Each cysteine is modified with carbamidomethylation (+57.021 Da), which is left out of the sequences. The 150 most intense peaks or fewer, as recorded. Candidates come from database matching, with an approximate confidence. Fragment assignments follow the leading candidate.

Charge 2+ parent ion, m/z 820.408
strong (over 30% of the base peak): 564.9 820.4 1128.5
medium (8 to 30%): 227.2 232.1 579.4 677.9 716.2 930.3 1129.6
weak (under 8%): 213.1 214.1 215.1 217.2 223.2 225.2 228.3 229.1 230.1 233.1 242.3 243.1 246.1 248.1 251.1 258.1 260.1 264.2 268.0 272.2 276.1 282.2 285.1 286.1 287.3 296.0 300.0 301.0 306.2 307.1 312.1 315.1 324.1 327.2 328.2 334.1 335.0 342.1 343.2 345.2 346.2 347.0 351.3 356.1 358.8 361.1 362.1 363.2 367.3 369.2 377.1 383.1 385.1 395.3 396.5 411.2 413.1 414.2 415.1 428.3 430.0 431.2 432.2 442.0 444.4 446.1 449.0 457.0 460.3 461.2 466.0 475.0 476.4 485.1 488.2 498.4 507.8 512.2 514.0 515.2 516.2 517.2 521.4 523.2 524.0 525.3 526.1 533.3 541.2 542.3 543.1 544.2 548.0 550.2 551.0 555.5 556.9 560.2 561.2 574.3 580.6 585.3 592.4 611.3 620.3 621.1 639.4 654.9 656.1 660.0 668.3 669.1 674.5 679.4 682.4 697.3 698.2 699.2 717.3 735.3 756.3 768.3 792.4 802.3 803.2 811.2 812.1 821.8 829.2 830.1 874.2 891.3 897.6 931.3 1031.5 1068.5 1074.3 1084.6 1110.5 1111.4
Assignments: 232.1 [y2 +GR]; 361.1 [y3 +E]; 432.2 [y4 +A]; 579.4 [y5 +F]; 716.2 [y6 +H]; 930.3 [y8 +TI]; 466.0 [y8++]; 1031.5 [y9 +T]; 516.2 [y9++]; 1128.5 [y10 +P]; 564.9 [y10++]; 677.9 [y12++ +PE]; 286.1 [b3 +GID]; 383.1 [b4 +P]; 512.2 [b5 +E]; 1110.5 [y10-H2O]; 258.1 [a3]; 362.1 [y3 13C]; 580.6 [y5 13C]; 717.3 [y6 13C]; 931.3 [y8 13C]; 1111.4 [y10-H2O 13C]; 1129.6 [y10 13C]
Hits:
1) GIDPEPTTIHFAEGR	high, 99%
Mods: none
Calculated monoisotopic mass: 1638.8002 Da
Explained intensity: 37%
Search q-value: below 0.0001
From protein: Uncharacterized protein YdjN (ydjN, O34353)
Protein positions: 202-216
Protein's organism: Bacillus subtilis
Observed mass: 1638.801 Da

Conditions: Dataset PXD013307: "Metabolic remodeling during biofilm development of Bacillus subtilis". Source organism: Bacillus subtilis subsp. subtilis NCIB 3610 = ATCC 6051 = DSM 10. Recorded for this sample: strain: NCIB 3610; material: pellicle biofilm cells; time: 28 h. Proteins were subjected to digestion with trypsin. Precursors were fragmented using HCD. Fragment masses are of low resolution, good to about 0.5 m/z.